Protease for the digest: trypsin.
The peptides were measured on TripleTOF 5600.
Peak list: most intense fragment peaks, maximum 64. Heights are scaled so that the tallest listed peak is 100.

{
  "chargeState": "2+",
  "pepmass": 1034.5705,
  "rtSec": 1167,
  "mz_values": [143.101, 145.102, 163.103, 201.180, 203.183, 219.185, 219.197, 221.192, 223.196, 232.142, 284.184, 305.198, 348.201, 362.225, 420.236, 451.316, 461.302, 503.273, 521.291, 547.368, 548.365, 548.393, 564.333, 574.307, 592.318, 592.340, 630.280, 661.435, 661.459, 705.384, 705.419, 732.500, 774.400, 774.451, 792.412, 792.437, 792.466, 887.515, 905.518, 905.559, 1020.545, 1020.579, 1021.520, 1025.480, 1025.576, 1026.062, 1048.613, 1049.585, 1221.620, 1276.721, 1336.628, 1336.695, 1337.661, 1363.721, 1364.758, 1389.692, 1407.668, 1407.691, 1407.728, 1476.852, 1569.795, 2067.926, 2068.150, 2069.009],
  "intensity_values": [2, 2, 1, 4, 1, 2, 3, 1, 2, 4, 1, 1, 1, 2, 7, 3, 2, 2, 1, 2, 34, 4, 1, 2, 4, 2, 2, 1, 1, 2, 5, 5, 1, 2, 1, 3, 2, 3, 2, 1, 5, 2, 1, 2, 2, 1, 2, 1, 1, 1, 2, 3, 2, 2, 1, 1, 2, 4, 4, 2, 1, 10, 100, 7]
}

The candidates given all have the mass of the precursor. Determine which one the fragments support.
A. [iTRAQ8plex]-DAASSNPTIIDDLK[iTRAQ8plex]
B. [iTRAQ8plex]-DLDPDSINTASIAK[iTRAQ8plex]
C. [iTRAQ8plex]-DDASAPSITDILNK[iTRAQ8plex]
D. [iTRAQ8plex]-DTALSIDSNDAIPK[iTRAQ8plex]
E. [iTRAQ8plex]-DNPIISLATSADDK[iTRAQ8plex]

Choice D ([iTRAQ8plex]-DTALSIDSNDAIPK[iTRAQ8plex]). Matched b and y ions: 3 for A, 2 for B, 2 for C, 17 for D and 2 for E.

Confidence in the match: secure
Assignments: 451.32 = y1, 548.37 = y2, 661.46 = y3, 732.50 = y4, 1048.61 = y7, 1276.72 = y9, 1363.72 = y10, 420.24 = b1, 521.29 = b2, 592.32 = b3, 705.42 = b4, 792.44 = b5, 905.52 = b6, 1020.55 = b7, 1221.62 = b9, 1336.63 = b10, 1407.69 = b11, 503.27 = b2-H2O, 574.31 = b3-H2O, 887.52 = b6-H2O, 1389.69 = b11-H2O, 564.33 = a3, 1025.58 = precursor-H2O 2+, 1026.06 = precursor-NH3 2+